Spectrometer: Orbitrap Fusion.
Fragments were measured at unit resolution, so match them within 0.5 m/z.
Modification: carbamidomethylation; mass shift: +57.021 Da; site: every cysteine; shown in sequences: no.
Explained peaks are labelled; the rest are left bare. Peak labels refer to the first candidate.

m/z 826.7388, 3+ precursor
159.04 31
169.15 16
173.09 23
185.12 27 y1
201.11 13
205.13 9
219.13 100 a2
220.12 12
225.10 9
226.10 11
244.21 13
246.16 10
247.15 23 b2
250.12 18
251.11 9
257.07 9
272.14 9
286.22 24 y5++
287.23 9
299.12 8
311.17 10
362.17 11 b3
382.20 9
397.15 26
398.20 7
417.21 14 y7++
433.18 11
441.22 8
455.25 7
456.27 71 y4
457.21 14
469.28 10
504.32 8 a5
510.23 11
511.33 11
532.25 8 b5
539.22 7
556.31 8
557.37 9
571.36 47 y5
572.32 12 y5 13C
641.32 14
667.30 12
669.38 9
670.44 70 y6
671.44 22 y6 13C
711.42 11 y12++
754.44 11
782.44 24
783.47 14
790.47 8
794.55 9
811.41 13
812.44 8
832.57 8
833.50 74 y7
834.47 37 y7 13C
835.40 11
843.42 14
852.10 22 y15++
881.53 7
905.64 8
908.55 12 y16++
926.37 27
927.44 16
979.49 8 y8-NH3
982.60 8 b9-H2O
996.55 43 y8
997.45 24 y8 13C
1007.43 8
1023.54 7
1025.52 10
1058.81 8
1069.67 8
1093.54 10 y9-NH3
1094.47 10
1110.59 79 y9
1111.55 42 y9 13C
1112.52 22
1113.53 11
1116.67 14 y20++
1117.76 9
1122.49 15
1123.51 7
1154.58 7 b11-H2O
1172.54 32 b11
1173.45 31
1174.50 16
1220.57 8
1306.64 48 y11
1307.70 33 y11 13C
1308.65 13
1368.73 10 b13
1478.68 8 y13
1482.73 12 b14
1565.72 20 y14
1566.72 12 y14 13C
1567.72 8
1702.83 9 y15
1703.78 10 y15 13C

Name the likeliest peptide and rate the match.
1) FVDGLMIHSGDPVNYYVDTAVR[Label:13C(6)15N(4)] (very strong)

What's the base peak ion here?
m/z 219.13 is assigned as a2, that is, the first 2 residues (FV), charge 1+, minus CO.

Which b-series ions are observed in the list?
b2, b3, b5, b11, b13 and b14.

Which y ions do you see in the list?
y1, y4, y5, y6, y7, y8, y9, y11, y12, y13, y14, y15, y16 and y20.